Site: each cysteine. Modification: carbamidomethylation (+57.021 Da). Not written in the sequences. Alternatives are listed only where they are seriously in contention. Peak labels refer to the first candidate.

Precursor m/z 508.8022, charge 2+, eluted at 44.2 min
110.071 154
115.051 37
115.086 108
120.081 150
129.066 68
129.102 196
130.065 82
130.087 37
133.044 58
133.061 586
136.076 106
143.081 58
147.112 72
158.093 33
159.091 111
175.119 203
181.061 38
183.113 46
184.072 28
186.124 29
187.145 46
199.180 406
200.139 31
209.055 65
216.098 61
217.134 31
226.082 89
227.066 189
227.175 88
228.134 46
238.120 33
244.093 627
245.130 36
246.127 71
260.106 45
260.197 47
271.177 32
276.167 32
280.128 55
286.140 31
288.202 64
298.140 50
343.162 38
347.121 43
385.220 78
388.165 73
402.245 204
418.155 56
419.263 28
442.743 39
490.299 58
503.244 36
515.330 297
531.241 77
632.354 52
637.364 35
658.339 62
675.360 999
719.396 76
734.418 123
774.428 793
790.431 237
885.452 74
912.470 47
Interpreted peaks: a2 (199.18), y8 (790.43), y1-H2O (129.10), b2 (227.18), y7 (719.40), y1 (147.11), y6 (632.35), y2 (260.20), y1-NH3 (130.09)
Interpretation: LIASSGDIIK
Posterior probability: 75%
Observed mass: 1015.590 Da

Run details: The specimen is from Homo sapiens. Sample details: material: urine; method: Orbitrap Exploris 480, FAIMS 3 compensation voltages, 180 min gradient. Proteins were digested with trypsin. The method of fragmentation was HCD.